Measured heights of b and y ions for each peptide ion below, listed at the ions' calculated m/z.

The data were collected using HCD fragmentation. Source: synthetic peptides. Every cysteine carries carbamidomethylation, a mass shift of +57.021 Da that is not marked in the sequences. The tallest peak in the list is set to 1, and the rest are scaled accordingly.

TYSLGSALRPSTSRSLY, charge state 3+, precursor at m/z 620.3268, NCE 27
Masse 182.081 Int. 0.43 = y1;
Masse 265.118 Int. 0.22 = b2;
Masse 295.165 Int. 0.17 = y2;
Masse 313.169 Int. 0.87 = y5^2+;
Masse 352.150 Int. 0.05 = b3;
Masse 522.256 Int. 0.02 = b5;
Masse 523.785 Int. 0.14 = b10^2+;
Masse 538.298 Int. 0.22 = y4;
Masse 567.301 Int. 0.21 = b11^2+;
Masse 590.328 Int. 0.02 = y10^2+;
Masse 625.846 Int. 0.07 = y11^2+;
Masse 661.341 Int. 0.30 = b13^2+;
Masse 669.362 Int. 0.07 = y12^2+;
Masse 697.873 Int. 0.41 = y13^2+;
Masse 739.392 Int. 0.21 = b14^2+;
Masse 754.415 Int. 0.42 = y14^2+;
Masse 797.931 Int. 1.00 = y15^2+;
Masse 879.463 Int. 0.03 = y16^2+;
Masse 910.463 Int. 0.04 = y8;
Masse 1046.563 Int. 0.08 = b10;
Masse 1066.564 Int. 0.04 = y9

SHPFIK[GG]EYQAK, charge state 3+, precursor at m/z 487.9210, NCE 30
Masse 147.113 Int. 0.18 = y1;
Masse 218.150 Int. 0.15 = y2;
Masse 225.098 Int. 1.00 = b2;
Masse 255.140 Int. 0.02 = y4^2+;
Masse 322.151 Int. 0.04 = b3;
Masse 346.208 Int. 0.05 = y3;
Masse 412.724 Int. 0.04 = b6^2+;
Masse 440.730 Int. 0.07 = y6^2+;
Masse 469.219 Int. 0.16 = b4;
Masse 497.272 Int. 0.04 = y7^2+;
Masse 509.272 Int. 0.31 = y4;
Masse 570.806 Int. 0.03 = y8^2+;
Masse 582.303 Int. 0.20 = b5;
Masse 619.332 Int. 0.35 = y9^2+;
Masse 638.314 Int. 0.44 = y5;
Masse 658.325 Int. 0.12 = b10^2+;
Masse 824.441 Int. 0.05 = b6;
Masse 880.452 Int. 0.12 = y6;
Masse 993.536 Int. 0.07 = y7;
Masse 1140.605 Int. 0.04 = y8

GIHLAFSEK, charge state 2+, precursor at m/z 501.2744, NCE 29
Masse 147.113 Int. 0.17 = y1;
Masse 171.113 Int. 0.03 = b2;
Masse 276.155 Int. 0.04 = y2;
Masse 308.172 Int. 0.31 = b3;
Masse 363.187 Int. 0.08 = y3;
Masse 416.222 Int. 1.00 = y7^2+;
Masse 421.256 Int. 0.08 = b4;
Masse 472.764 Int. 0.04 = y8^2+;
Masse 492.293 Int. 0.09 = b5;
Masse 510.256 Int. 0.10 = y4;
Masse 581.293 Int. 0.30 = y5;
Masse 639.361 Int. 0.04 = b6;
Masse 694.377 Int. 0.39 = y6;
Masse 726.393 Int. 0.03 = b7;
Masse 831.436 Int. 0.17 = y7;
Masse 855.436 Int. 0.02 = b8

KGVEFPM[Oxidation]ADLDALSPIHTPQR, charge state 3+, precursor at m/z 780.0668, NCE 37
Masse 175.119 Int. 0.17 = y1;
Masse 186.124 Int. 0.04 = b2;
Masse 285.192 Int. 0.09 = b3;
Masse 303.178 Int. 0.02 = y2;
Masse 319.672 Int. 0.23 = y5^2+;
Masse 329.682 Int. 0.07 = b6^2+;
Masse 376.214 Int. 0.01 = y6^2+;
Masse 400.230 Int. 0.49 = y3;
Masse 403.199 Int. 0.10 = b7^2+;
Masse 414.235 Int. 0.15 = b4;
Masse 424.741 Int. 0.17 = y7^2+;
Masse 438.718 Int. 0.02 = b8^2+;
Masse 468.257 Int. 0.13 = y8^2+;
Masse 496.231 Int. 0.09 = b9^2+;
Masse 501.278 Int. 0.44 = y4;
Masse 524.799 Int. 0.01 = y9^2+;
Masse 552.773 Int. 0.02 = b10^2+;
Masse 560.317 Int. 0.05 = y10^2+;
Masse 561.303 Int. 0.49 = b5;
Masse 610.287 Int. 0.05 = b11^2+;
Masse 617.831 Int. 0.01 = y11^2+;
Masse 638.337 Int. 0.52 = y5;
Masse 645.805 Int. 0.03 = b12^2+;
Masse 658.356 Int. 0.03 = b6;
Masse 674.373 Int. 0.03 = y12^2+;
Masse 751.421 Int. 0.15 = y6;
Masse 767.405 Int. 0.01 = y14^2+;
Masse 805.391 Int. 0.10 = b7;
Masse 848.474 Int. 1.00 = y7;
Masse 876.428 Int. 0.07 = b8;
Masse 889.449 Int. 0.04 = y16^2+;
Masse 935.506 Int. 0.59 = y8;
Masse 991.455 Int. 0.20 = b9;
Masse 1048.590 Int. 0.18 = y9;
Masse 1104.539 Int. 0.02 = b10;
Masse 1105.549 Int. 0.01 = y20^2+;
Masse 1119.627 Int. 0.12 = y10;
Masse 1219.566 Int. 0.08 = b11;
Masse 1234.654 Int. 0.12 = y11;
Masse 1290.604 Int. 0.11 = b12;
Masse 1347.738 Int. 0.04 = y12;
Masse 1462.765 Int. 0.02 = y13;
Masse 1490.720 Int. 0.01 = b14;
Masse 1533.802 Int. 0.03 = y14

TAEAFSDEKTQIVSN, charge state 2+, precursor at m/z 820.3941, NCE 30
Masse 173.092 Int. 1.00 = b2;
Masse 220.093 Int. 0.01 = y2;
Masse 302.135 Int. 0.98 = b3;
Masse 373.172 Int. 0.74 = b4;
Masse 520.240 Int. 0.20 = b5;
Masse 540.746 Int. 0.03 = b10^2+;
Masse 607.272 Int. 0.10 = b6;
Masse 661.352 Int. 0.05 = y6;
Masse 722.299 Int. 0.08 = b7;
Masse 789.446 Int. 0.08 = y7;
Masse 851.342 Int. 0.11 = b8;
Masse 918.489 Int. 0.08 = y8;
Masse 979.437 Int. 0.13 = b9;
Masse 1033.516 Int. 0.10 = y9;
Masse 1120.548 Int. 0.31 = y10;
Masse 1267.616 Int. 0.20 = y11;
Masse 1321.627 Int. 0.03 = b12;
Masse 1338.654 Int. 0.10 = y12;
Masse 1467.696 Int. 0.02 = y13

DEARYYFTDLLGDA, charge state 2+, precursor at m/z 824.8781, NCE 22
Masse 205.082 Int. 0.20 = y2;
Masse 245.077 Int. 0.08 = b2;
Masse 262.103 Int. 0.25 = y3;
Masse 375.187 Int. 0.43 = y4;
Masse 472.215 Int. 0.06 = b4;
Masse 473.209 Int. 0.06 = b7^2+;
Masse 488.271 Int. 0.12 = y5;
Masse 581.246 Int. 0.65 = b9^2+;
Masse 603.298 Int. 0.06 = y6;
Masse 635.278 Int. 0.09 = b5;
Masse 637.788 Int. 1.00 = b10^2+;
Masse 694.330 Int. 0.43 = b11^2+;
Masse 704.346 Int. 0.11 = y7;
Masse 722.841 Int. 0.19 = b12^2+;
Masse 780.354 Int. 0.09 = b13^2+;
Masse 798.342 Int. 0.33 = b6;
Masse 945.410 Int. 0.33 = b7;
Masse 1046.458 Int. 0.22 = b8;
Masse 1161.485 Int. 0.58 = b9;
Masse 1274.569 Int. 0.78 = b10;
Masse 1387.653 Int. 0.28 = b11;
Masse 1444.674 Int. 0.08 = b12

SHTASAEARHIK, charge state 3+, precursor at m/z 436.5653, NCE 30
Masse 147.113 Int. 0.48 = y1;
Masse 225.098 Int. 1.00 = b2;
Masse 260.197 Int. 0.08 = y2;
Masse 312.701 Int. 0.27 = y5^2+;
Masse 326.146 Int. 0.11 = b3;
Masse 397.256 Int. 0.03 = y3;
Masse 456.257 Int. 0.15 = y8^2+;
Masse 484.215 Int. 0.02 = b5;
Masse 491.775 Int. 0.26 = y9^2+;
Masse 524.750 Int. 0.18 = b10^2+;
Masse 542.299 Int. 0.73 = y10^2+;
Masse 581.292 Int. 0.07 = b11^2+;
Masse 624.394 Int. 0.10 = y5;
Masse 684.295 Int. 0.03 = b7;
Masse 753.437 Int. 0.09 = y6;
Masse 911.506 Int. 0.18 = y8

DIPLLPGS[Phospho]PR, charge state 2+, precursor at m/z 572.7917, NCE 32
Masse 175.119 Int. 0.15 = y1;
Masse 229.118 Int. 0.18 = b2;
Masse 272.172 Int. 0.41 = y2;
Masse 297.126 Int. 0.04 = y5^2+;
Masse 326.171 Int. 0.12 = b3;
Masse 353.668 Int. 0.07 = y6^2+;
Masse 439.255 Int. 0.12 = b4;
Masse 458.736 Int. 0.24 = y8^2+;
Masse 496.192 Int. 0.06 = y4;
Masse 593.244 Int. 1.00 = y5;
Masse 706.328 Int. 0.28 = y6;
Masse 819.412 Int. 0.10 = y7;
Masse 916.465 Int. 0.14 = y8